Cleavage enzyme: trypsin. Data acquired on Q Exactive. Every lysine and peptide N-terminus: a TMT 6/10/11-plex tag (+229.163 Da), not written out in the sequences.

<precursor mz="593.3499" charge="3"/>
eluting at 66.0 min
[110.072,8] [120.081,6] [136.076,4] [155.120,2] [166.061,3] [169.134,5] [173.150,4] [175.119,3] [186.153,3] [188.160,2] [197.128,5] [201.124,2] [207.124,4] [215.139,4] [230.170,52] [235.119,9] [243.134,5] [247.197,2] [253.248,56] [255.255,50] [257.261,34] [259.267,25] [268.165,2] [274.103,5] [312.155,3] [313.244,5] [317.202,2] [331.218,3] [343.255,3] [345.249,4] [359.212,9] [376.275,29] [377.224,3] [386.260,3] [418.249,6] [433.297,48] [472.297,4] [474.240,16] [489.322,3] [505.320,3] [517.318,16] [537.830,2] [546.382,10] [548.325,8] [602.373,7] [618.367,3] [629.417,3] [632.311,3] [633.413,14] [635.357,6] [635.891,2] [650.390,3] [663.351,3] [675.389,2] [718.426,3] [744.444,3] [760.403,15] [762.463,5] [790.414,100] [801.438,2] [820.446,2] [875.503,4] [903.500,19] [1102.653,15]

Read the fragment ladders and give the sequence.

The uncharged mass of the precursor at m/z 593.3499 (3+) is 1777.028 Da.

With water plus a proton (19.018) as the starting point, the y ladder from the C-terminus reads:
y1 376.275: +357.257 = K(+229.16)
y2 433.297: +57.022 = G
y3 546.382: +113.085 = L/I
y4 633.413: +87.031 = S
y5 762.463: +129.050 = E
Last y ion to MH+: 1015.57 = an unassigned stretch

b series (read from the N-terminus; start 1.007, a proton):
b1 317.202: +316.195 = S with the terminal +229.16
b2 418.249: +101.047 = T
b3 517.318: +99.069 = V
b4 618.367: +101.049 = T
b5 675.389: +57.022 = G
b6 790.414: +115.025 = D
b7 903.500: +113.086 = L/I

The complement of y 762.463 lies 113.08 from b 903.500: L/I

The peptide matched here is STVTGDIIESLGK; its mass is calculated as 1777.024 Da. The masses do not tell L from I, so that choice is not read from the ladders.

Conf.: 99%
Annotated peaks: cleaved tag 230.170 | int(TGD) 274.103 | b(1) 317.202 | y(1) 376.275 | b(2) 418.249 | y(2) 433.297 | a(3) 489.322 | b(3) 517.318 | y(3) 546.382 | b(4) 618.367 | y(4) 633.413 | b(5) 675.389 | y(5)-H2O 744.444 | y(5) 762.463 | b(6) 790.414 | a(7) 875.503 | b(7) 903.500